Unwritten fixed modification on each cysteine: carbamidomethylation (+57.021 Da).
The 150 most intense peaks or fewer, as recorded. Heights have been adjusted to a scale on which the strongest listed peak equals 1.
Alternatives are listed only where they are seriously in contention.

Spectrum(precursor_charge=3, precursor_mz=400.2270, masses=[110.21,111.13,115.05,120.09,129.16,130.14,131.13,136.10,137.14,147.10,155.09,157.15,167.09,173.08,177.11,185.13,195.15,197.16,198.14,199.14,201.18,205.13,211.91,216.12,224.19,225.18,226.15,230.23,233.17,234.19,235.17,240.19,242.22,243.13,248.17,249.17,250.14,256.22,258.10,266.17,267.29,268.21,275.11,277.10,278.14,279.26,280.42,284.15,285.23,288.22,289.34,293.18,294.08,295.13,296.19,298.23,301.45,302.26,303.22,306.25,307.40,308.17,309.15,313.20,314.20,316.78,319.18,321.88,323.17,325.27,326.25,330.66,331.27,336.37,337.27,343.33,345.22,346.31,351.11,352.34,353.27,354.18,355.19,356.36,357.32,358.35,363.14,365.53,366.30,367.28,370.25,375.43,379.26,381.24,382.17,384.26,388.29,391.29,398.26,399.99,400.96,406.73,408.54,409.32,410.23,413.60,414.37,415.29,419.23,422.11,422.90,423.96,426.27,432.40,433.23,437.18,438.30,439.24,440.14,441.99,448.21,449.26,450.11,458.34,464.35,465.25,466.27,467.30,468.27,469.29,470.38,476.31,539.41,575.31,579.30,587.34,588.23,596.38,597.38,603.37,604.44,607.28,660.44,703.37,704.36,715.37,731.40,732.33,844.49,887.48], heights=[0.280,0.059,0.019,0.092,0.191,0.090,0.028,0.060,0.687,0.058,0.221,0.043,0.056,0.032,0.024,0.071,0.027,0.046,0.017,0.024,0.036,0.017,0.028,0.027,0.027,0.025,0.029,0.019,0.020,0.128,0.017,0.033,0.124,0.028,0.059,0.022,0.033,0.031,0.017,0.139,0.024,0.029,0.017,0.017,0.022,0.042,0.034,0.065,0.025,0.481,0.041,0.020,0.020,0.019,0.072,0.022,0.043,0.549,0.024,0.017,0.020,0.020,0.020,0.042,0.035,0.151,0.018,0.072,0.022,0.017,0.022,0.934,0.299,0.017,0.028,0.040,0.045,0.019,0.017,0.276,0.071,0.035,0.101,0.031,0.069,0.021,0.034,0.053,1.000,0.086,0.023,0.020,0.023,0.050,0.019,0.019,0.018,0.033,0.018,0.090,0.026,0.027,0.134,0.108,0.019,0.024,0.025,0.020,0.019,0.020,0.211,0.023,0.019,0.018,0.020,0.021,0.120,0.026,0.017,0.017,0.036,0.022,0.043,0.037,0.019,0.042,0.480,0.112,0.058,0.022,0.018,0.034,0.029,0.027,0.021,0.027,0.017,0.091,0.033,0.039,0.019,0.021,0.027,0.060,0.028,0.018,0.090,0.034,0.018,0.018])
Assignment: R[Label:13C(6)15N(4)]ELGHGALAEK[Label:13C(6)15N(2)]
Confidence in the match: 99%
Competing matches: none found
Chemical formula: C38[13C]12H85N11[15N]6O16 | Calculated monoisotopic mass: 1197.6585 Da | Precursor mass error: +0.6 ppm | Organism: Homo sapiens | Measured neutral mass: 1197.659 Da
Marked peaks:
- 110.21: imm(H)
- 137.14: y1-H2O
- 155.09: y1
- 266.17: y2-H2O
- 268.21: a2
- 284.15: y2
- 296.19: b2
- 302.26: b5^2
- 330.66: b6^2
- 355.19: y3
- 356.36: y3 13C
- 366.30: b7^2
- 381.24: a3
- 422.90: b8^2
- 438.30: a4
- 466.27: b4
- 467.30: b4 13C
- 539.41: y5
- 596.38: y6
- 597.38: y6 13C
- 603.37: b5
- 604.44: b5 13C
- 660.44: b6
- 731.40: b7
- 732.33: b7 13C

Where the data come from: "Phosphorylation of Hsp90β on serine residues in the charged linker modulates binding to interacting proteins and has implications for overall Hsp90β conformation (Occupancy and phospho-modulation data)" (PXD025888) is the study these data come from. The sample originates from Homo sapiens. What were the spectra measured on? Orbitrap Fusion. Fragments were measured at unit resolution, so match them within 0.5 m/z.